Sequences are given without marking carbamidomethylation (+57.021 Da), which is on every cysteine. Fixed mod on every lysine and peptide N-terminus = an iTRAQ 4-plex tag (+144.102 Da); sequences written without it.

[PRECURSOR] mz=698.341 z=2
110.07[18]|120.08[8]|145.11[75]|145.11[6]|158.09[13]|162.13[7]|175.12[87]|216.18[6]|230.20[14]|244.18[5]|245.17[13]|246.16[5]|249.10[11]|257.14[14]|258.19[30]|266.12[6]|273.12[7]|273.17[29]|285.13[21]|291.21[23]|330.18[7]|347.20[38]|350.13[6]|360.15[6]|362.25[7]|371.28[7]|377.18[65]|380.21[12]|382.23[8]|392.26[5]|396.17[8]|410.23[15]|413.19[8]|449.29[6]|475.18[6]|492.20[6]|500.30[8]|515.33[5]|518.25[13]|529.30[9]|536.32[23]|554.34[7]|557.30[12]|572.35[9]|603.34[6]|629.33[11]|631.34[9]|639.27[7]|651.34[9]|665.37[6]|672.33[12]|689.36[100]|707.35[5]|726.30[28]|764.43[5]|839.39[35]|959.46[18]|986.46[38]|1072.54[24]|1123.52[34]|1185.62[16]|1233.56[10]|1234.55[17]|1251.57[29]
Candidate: QHFISFDSDR (0.99)
Modified residues: only the fixed ones
Molecular formula: C59[13C]3H90N17[15N]O19
Intensity explained: 47%
Bonds covered: 8 of 9
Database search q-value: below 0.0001
Protein match: Sorcin (Sri, Q6P069)
Position in protein: 107-116
Taxon: Mus musculus
Observed mass: 1394.667 Da
Residues the ladder does not order: S8-D9
Annotated peaks: {"imm H": 110.07, "imm F": 120.08, "whole tag": 145.11, "y1-NH3": 158.09, "y1": 175.12, "a1": 245.17, "y2-NH3": 273.12, "b1": 273.17, "internal-SFD": 350.13, "y3-NH3": 360.15, "y3": 377.18, "a2": 382.23, "b2": 410.23, "y4-NH3": 475.18, "y4": 492.20, "a3": 529.30, "b3": 557.30, "y5": 639.27, "y6": 726.30, "y7": 839.39, "y8": 986.46, "y9": 1123.52}

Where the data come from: Species sampled: Mus musculus. Sample conditions: material: sperm; itraq mix: Cmtm4 knockout and wild type. Digestion enzyme: trypsin. Tandem mass spectra were obtained on Q Exactive.